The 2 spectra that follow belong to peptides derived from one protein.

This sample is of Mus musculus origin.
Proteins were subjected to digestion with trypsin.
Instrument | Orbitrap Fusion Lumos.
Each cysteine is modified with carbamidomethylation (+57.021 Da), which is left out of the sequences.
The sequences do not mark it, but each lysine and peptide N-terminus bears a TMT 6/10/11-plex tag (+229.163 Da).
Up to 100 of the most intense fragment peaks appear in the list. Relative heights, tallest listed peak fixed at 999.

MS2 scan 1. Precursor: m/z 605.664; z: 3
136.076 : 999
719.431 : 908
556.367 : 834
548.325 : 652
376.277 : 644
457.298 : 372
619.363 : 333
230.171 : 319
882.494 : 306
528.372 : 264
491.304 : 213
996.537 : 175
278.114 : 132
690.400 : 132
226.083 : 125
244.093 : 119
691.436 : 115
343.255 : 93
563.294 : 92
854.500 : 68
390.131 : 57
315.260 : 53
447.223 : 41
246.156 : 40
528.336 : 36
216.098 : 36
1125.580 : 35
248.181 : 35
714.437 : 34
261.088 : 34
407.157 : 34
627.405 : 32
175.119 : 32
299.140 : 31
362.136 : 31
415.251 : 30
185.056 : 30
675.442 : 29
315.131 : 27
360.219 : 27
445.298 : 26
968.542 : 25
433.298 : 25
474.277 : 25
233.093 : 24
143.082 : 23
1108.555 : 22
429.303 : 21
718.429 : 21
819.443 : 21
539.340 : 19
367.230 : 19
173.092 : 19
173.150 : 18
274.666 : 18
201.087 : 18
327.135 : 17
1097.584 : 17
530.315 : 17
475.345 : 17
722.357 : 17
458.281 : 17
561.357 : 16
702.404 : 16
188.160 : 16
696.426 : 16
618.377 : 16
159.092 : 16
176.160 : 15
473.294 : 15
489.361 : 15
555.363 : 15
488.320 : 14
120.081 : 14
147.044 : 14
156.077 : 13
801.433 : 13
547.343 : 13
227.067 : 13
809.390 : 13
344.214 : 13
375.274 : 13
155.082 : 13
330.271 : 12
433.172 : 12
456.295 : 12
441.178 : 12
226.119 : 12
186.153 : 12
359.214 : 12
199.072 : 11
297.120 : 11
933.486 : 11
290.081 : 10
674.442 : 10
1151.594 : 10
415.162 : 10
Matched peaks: [(376.277, "y1"), (491.304, "y2"), (246.156, "y2++"), (548.325, "y3"), (274.666, "y3++"), (619.363, "y4"), (690.400, "y5"), (819.443, "y6"), (933.486, "y7"), (343.255, "b1"), (457.298, "b2"), (556.367, "b3"), (719.431, "b4"), (882.494, "b5"), (996.537, "b6"), (1125.580, "b7"), (473.294, "y2-H2O"), (474.277, "y2-NH3"), (530.315, "y3-H2O"), (801.433, "y6-H2O"), (539.340, "b3-NH3"), (702.404, "b4-NH3"), (1108.555, "b7-NH3"), (315.260, "a1"), (429.303, "a2"), (528.372, "a3"), (691.436, "a4"), (854.500, "a5"), (968.542, "a6"), (1097.584, "a7"), (143.082, "AA internal"), (173.092, "EA-CO internal"), (201.087, "EA internal"), (216.098, "NE-CO internal"), (226.083, "NE-H2O internal"), (244.093, "NE internal"), (278.114, "YN internal"), (297.120, "NEA-H2O internal"), (299.140, "YY-CO internal"), (315.131, "NEA internal"), (327.135, "YY internal"), (407.157, "YNE internal"), (441.178, "YYN internal"), (136.076, "Imm-Y"), (230.171, "cleaved tag")]
Match: INVYYNEAAGN(+0.98)K - 99%

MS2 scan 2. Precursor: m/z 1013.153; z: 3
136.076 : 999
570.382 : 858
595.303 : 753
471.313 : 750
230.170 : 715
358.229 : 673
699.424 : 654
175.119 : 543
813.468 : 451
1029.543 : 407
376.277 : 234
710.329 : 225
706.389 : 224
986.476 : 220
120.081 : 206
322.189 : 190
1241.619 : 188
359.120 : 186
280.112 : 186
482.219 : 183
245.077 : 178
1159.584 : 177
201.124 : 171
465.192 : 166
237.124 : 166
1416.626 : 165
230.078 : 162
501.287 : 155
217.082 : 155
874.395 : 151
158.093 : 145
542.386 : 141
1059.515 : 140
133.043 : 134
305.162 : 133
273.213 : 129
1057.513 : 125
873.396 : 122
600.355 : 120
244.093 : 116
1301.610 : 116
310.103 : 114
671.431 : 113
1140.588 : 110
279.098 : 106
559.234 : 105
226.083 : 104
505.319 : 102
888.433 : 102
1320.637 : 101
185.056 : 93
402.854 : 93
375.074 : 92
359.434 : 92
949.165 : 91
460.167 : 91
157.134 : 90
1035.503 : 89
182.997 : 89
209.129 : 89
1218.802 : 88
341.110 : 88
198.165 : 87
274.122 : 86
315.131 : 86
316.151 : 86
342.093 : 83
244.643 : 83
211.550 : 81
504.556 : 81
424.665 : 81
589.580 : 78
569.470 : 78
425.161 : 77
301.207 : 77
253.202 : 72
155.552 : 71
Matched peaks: [(175.119, "y1"), (322.189, "y2"), (482.219, "y3"), (595.303, "y4"), (710.329, "y5"), (873.396, "y6"), (986.476, "y7"), (1057.513, "y8"), (358.229, "b1"), (471.313, "b2"), (570.382, "b3"), (699.424, "b4"), (813.468, "b5"), (1029.543, "b7"), (158.093, "y1-NH3"), (305.162, "y2-NH3"), (465.192, "y3-NH3"), (1241.619, "b9-H2O"), (542.386, "a3"), (671.431, "a4"), (201.124, "SI internal"), (217.082, "TD internal"), (226.083, "EN-H2O internal"), (230.078, "DN internal"), (244.093, "EN internal"), (245.077, "DE internal"), (274.122, "IC internal"), (279.098, "YD internal"), (315.131, "NEA internal"), (316.151, "SID internal"), (341.110, "DNE-H2O internal"), (359.120, "DNE internal"), (460.167, "ENTD internal"), (120.081, "Imm-F"), (133.043, "Imm-C(cam)"), (136.076, "Imm-Y"), (230.170, "cleaved tag")]
Match: QLVENTDETYSIDNEALYDICFR - 99%

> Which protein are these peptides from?
Tubulin beta-2A chain (Tubb2a, Q7TMM9).

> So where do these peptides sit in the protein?
INVYYNEAAGNK (47-58), QLVENTDETYSIDNEALYDICFR (191-213).

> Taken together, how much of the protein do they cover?
Coverage: 35 of 445 residues, 8%.